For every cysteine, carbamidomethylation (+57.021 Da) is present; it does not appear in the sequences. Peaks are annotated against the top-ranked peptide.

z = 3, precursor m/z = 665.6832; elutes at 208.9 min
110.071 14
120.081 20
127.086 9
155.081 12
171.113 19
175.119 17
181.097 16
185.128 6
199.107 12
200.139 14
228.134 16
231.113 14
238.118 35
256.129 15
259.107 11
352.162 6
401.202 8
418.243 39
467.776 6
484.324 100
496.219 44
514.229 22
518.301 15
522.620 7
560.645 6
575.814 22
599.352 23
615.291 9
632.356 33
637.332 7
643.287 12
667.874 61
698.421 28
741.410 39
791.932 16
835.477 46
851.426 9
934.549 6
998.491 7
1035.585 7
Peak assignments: y1 +R (175.119), y4 +PVI (484.324), y5 +D (599.352), y6 +V (698.421), y7 +H (835.477), y7^2+ (418.243), y8 +V (934.549), y8^2+ (467.776), y9 +T (1035.585), y9^2+ (518.301), y10^2+ +D (575.814), y11^2+ +L (632.356), y12^2+ +A (667.874), y13^2+ +F (741.410), y14^2+ +T (791.932), y15^3+ +P (560.645), b2 +[Gln->pyro-Glu]-QF (259.107), b5 +GPT (514.229), b5-H2O (496.219), b6-H2O (643.287), a2 (231.113), int. GP-CO (127.086), int. GP (155.081), int. PT-CO (171.113), int. PT-H2O (181.097), int. AL (185.128), int. PT (199.107), int. GPT-H2O (238.118), int. GPT (256.129), int. HVD (352.162), int. ALDT (401.202), immonium H (110.071), immonium F (120.081)
Call: [Gln->pyro-Glu]-QFGPTFALDTVHVDPVIR
Certainty: near certain, 99%
Share of listed intensity explained: 91%
Cleavages seen: 14 of 17
Protein: NLR family member X1 (NLRX1, Q86UT6)
Location: 99-116
Taxon: Homo sapiens
Observed mass: 1994.028 Da

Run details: The biological source of the sample is Homo sapiens. Recorded for this sample: material: colorectal tissue, microdissected cells (FFPE); clinical group: adenoma. Protease for the digest: trypsin. Precursor fragmentation: HCD.